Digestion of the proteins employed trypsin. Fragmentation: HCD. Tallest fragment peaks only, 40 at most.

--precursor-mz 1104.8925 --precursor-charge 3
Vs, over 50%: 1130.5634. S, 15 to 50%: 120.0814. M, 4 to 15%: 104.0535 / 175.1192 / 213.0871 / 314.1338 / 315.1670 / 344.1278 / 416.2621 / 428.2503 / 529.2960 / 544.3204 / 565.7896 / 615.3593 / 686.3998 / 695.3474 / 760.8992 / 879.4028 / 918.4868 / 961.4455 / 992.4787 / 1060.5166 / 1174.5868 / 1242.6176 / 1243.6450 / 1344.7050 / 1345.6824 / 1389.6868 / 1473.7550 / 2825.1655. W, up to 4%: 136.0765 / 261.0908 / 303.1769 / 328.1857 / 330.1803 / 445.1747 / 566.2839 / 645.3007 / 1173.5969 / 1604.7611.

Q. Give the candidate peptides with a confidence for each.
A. LSNLTSSEEVLSFISTMETLPDTMAAGALQR
Certainty: near certain
Next best: none

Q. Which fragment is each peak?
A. 104.0535: Imm-M | 120.0814: Imm-F | 175.1192: y1 | 213.0871: internal PD | 261.0908: internal ME | 303.1769: y2 | 314.1338: internal PDT | 315.1670: b3 | 416.2621: y3 | 428.2503: b4 | 445.1747: internal PDTM | 529.2960: b5 | 544.3204: y5 | 565.7896: y11²⁺ | 615.3593: y6 | 686.3998: y7 | 918.4868: y9 | 961.4455: b9 | 1060.5166: b10 | 1130.5634: y11 | 1173.5969: b11 | 1242.6176: b12-H2O | 1243.6450: y12 | 1344.7050: y13 | 1389.6868: b13-H2O | 1473.7550: y14 | 1604.7611: y15

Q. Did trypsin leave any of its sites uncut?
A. Missed sites: 0.

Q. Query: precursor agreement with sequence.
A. The mass error is +8.8 ppm, as the calculated m/z is 1104.8828.

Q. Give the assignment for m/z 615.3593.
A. m/z 615.3593 represents y6, namely the last 6 residues (AGALQR), charge 1+.